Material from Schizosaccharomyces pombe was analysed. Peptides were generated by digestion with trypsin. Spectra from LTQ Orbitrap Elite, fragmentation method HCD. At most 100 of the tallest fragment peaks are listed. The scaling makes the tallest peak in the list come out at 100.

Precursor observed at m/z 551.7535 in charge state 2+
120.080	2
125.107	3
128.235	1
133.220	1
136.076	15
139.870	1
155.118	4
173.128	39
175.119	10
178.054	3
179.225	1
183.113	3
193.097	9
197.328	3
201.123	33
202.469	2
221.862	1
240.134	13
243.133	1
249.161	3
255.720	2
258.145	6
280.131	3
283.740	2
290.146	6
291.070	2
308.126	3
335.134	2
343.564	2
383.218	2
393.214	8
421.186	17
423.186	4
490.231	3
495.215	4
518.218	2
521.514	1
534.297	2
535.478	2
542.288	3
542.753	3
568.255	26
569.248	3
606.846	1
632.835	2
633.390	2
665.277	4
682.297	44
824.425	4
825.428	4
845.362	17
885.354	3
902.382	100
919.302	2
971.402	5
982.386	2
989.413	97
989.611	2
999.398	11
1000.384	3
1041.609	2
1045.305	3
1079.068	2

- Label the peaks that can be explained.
    175.119 y1 +R
  290.146 y2 +D
  421.186 y3 +M
  568.255 y4 +F
  682.297 y5 +N
  845.362 y6 +Y
  423.186 y6^2+
  902.382 y7 +G
  989.413 y8 +S
  495.215 y8^2+
  201.123 b2 +LS
  258.145 b3 +G
  665.277 y5-NH3
  885.354 y7-NH3
  971.402 y8-H2O
  183.113 b2-H2O
  240.134 b3-H2O
  173.128 a2
  542.753 parent-H2O^2+
  308.126 SGY internal
  335.134 GYN internal
  120.080 Imm-F
  136.076 Imm-Y

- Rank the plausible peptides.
  LSGYNFMDR (0.99)

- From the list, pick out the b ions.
  b2 and b3.

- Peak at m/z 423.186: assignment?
  What appears at m/z 423.186 is y6^2+, namely the last 6 residues (YNFMDR), charge 2+.